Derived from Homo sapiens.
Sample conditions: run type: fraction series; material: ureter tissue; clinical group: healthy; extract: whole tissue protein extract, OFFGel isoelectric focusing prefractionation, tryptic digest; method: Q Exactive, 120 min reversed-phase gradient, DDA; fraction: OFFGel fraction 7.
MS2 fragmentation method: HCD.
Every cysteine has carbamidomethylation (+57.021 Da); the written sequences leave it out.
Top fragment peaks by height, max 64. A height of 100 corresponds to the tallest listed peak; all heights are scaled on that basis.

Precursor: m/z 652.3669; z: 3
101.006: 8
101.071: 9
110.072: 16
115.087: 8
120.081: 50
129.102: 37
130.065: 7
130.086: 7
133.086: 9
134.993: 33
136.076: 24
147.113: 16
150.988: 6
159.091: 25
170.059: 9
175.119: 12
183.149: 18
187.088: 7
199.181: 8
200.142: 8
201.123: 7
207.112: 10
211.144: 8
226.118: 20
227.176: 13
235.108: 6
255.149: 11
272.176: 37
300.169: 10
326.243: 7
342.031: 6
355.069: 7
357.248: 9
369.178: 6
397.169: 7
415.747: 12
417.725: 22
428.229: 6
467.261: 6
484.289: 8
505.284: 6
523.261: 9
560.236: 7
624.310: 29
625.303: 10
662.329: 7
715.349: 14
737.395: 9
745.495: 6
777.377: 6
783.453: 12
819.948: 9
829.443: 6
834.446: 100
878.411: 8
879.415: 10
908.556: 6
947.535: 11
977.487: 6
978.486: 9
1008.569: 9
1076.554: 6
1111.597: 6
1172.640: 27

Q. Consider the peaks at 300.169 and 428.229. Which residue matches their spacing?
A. Peak-to-peak difference 128.060; matches glutamine (Q), residue mass 128.059.

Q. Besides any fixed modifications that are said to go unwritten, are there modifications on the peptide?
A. The answer is no.

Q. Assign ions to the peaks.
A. 175.119 [y1]; 523.261 [y4]; 624.310 [y5]; 737.395 [y6]; 834.446 [y7]; 417.725 [y7++]; 947.535 [y8]; 1172.640 [y10]; 300.169 [b2]; 428.229 [b3]; 783.453 [b6]; 1008.569 [b8]; 819.948 [y14-NH3++]; 272.176 [a2]; 183.149 [internal LP-CO]; 207.112 [internal FS-CO]; 211.144 [internal LP]; 226.118 [internal PQ]; 235.108 [internal FS]; 484.289 [internal IQNK]; 101.071 [imm(Q)]; 120.081 [imm(F)]; 159.091 [imm(W)]

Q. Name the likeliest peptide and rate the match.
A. WIQNKLPQLPITNFSR (confidence 99%)

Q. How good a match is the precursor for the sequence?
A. The error is 0.0 ppm, given a calculated m/z of 652.3669.

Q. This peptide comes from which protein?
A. Filamin-A (FLNA, P21333), residues 175 to 190.